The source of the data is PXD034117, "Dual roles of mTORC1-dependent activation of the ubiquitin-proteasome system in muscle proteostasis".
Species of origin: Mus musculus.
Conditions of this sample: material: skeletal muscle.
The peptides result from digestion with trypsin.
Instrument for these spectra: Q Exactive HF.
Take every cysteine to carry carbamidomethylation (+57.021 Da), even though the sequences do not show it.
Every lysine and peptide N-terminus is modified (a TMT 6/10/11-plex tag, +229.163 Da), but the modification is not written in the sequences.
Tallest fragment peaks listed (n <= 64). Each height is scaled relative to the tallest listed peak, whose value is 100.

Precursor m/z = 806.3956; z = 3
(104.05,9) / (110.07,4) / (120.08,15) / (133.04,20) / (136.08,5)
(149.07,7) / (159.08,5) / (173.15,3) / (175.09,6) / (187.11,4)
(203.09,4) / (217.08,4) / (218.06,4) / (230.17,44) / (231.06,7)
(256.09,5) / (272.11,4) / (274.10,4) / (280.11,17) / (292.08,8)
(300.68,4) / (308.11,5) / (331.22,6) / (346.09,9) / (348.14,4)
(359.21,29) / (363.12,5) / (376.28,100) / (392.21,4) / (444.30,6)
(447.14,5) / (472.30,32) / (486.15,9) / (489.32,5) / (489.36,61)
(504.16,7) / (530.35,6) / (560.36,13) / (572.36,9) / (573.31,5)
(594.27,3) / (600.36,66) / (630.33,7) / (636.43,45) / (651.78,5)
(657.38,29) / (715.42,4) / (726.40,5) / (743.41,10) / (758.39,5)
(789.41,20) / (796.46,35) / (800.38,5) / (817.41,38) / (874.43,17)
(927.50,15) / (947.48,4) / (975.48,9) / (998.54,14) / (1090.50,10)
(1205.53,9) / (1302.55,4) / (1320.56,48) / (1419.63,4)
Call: ELQGCGTDDDVAMCFIK (very strong, 99%)
Mods: only the fixed ones | Chemical formula: C96[13C]8H167N23[15N]2O34S3 | Monoisotopic mass: 2416.1478 Da | Matched intensity: 86% | From protein: Obscurin (Obscn, A2AAJ9) | Species: Mus musculus | Observed mass: 2416.165 Da | Stretches of unproven order: none
Explained peaks: y1 +K (376.28) | y2 +I (489.36) | y3 +F (636.43) | y4 +C (796.46) | y5 +M (927.50) | y6 +A (998.54) | b1 +E (359.21) | b2 +L (472.30) | b3 +Q (600.36) | b4 +G (657.38) | b5 +C (817.41) | b6 +G (874.43) | b7 +T (975.48) | b8 +D (1090.50) | b9 +D (1205.53) | b10 +D (1320.56) | b11 +V (1419.63) | b10-H2O (1302.55) | a1 (331.22) | a2 (444.30) | a3 (572.36) | a5 (789.41) | a7 (947.48) | parent-H2O³⁺ (800.38) | internal-GT (159.08) | internal-AM-CO (175.09) | internal-AM (203.09) | internal-TD (217.08) | internal-GC (218.06) | internal-DD (231.06) | internal-GTD-H2O (256.09) | internal-GTD (274.10) | internal-CF-CO (280.11) | internal-MC (292.08) | internal-CF (308.11) | internal-DDD (346.09) | internal-AMC (363.12) | internal-TDDD (447.14) | immonium M (104.05) | immonium F (120.08) | immonium C(cam) (133.04) | intact tag (230.17)